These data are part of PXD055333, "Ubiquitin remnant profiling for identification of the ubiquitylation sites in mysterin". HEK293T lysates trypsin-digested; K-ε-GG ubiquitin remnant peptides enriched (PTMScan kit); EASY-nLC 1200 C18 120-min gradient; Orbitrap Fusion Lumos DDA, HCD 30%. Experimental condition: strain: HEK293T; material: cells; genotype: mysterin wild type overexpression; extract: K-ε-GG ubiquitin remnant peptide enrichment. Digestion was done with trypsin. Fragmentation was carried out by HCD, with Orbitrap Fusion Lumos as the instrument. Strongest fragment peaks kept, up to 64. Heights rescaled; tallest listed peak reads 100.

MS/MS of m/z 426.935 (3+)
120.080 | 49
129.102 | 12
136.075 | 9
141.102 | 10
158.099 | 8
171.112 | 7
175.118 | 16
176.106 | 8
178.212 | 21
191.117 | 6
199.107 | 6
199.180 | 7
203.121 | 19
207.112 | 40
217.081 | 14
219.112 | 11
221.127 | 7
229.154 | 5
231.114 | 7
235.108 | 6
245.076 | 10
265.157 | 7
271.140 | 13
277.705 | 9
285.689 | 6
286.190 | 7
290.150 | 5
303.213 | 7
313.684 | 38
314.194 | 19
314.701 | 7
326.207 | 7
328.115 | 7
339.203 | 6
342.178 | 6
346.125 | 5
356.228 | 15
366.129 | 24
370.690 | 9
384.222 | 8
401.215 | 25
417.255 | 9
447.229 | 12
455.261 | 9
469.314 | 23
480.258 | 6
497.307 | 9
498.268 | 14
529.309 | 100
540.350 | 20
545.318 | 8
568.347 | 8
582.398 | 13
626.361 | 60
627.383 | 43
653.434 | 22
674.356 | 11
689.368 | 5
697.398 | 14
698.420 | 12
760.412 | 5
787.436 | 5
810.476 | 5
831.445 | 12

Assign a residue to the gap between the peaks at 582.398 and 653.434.
They sit 71.036 apart, and that matches alanine (A) (residue mass 71.037).

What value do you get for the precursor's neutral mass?
Neutral mass: 1277.783 Da; formula: (m/z − 1.00728) × 3.

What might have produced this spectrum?
IK(gg)IIAPPERK
ID confidence: 99%

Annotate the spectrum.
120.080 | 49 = unknown
129.102 | 12 = y1-H2O
136.075 | 9 = unknown
141.102 | 10 = unknown
158.099 | 8 = unknown
171.112 | 7 = unknown
175.118 | 16 = unknown
176.106 | 8 = unknown
178.212 | 21 = unknown
191.117 | 6 = unknown
199.107 | 6 = unknown
199.180 | 7 = unknown
203.121 | 19 = unknown
207.112 | 40 = unknown
217.081 | 14 = unknown
219.112 | 11 = unknown
221.127 | 7 = unknown
229.154 | 5 = unknown
231.114 | 7 = unknown
235.108 | 6 = unknown
245.076 | 10 = unknown
265.157 | 7 = y4^2
271.140 | 13 = unknown
277.705 | 9 = unknown
285.689 | 6 = unknown
286.190 | 7 = y2-NH3
290.150 | 5 = unknown
303.213 | 7 = y2
313.684 | 38 = y5^2
314.194 | 19 = unknown
314.701 | 7 = unknown
326.207 | 7 = unknown
328.115 | 7 = unknown
339.203 | 6 = b2-NH3
342.178 | 6 = unknown
346.125 | 5 = unknown
356.228 | 15 = b2
366.129 | 24 = unknown
370.690 | 9 = unknown
384.222 | 8 = unknown
401.215 | 25 = unknown
417.255 | 9 = unknown
447.229 | 12 = unknown
455.261 | 9 = unknown
469.314 | 23 = b3
480.258 | 6 = internal-PPER
497.307 | 9 = unknown
498.268 | 14 = unknown
529.309 | 100 = y4
540.350 | 20 = internal-K(gg)IIA
545.318 | 8 = unknown
568.347 | 8 = unknown
582.398 | 13 = b4
626.361 | 60 = y5
627.383 | 43 = unknown
653.434 | 22 = b5
674.356 | 11 = unknown
689.368 | 5 = unknown
697.398 | 14 = y6
698.420 | 12 = unknown
760.412 | 5 = unknown
787.436 | 5 = unknown
810.476 | 5 = y7
831.445 | 12 = unknown